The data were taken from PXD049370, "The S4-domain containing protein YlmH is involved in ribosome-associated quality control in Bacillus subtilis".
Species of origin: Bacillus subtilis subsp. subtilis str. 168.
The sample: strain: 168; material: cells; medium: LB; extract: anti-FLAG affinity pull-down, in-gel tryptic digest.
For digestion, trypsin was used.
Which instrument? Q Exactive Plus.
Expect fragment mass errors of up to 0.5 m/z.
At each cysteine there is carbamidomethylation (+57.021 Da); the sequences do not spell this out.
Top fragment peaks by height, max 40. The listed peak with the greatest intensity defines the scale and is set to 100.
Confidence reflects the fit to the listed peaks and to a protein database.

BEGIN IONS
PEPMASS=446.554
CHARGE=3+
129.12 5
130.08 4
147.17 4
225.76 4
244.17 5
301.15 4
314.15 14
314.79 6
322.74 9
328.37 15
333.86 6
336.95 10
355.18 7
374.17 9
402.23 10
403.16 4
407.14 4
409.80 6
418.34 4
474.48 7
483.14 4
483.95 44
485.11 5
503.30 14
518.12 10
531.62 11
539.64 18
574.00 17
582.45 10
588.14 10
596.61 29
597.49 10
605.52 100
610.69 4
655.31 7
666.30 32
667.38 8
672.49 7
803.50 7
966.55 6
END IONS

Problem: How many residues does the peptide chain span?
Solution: 11 residues.

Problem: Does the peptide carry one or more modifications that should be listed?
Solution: No modification to report.

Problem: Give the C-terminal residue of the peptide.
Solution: It is lysine (K).

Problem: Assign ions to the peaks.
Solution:
- 147.17: y1
- 374.17: y4
- 503.30: y5
- 666.30: y6
- 333.86: y6++
- 803.50: y7
- 402.23: y7++
- 966.55: y8
- 483.95: y8++
- 605.52: y10++
- 672.49: b5
- 336.95: b5++
- 418.34: b6++
- 129.12: y1-H2O
- 355.18: b3-NH3
- 518.12: b4-NH3
- 655.31: b5-NH3
- 539.64: b9++ or y9-H2O++
- 596.61: b10++ or y10-H2O++
- 667.38: y6 isotope

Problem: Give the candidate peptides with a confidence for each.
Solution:
1) KNEYHYEGGIK (0.99)

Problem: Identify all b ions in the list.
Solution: b5 and b6.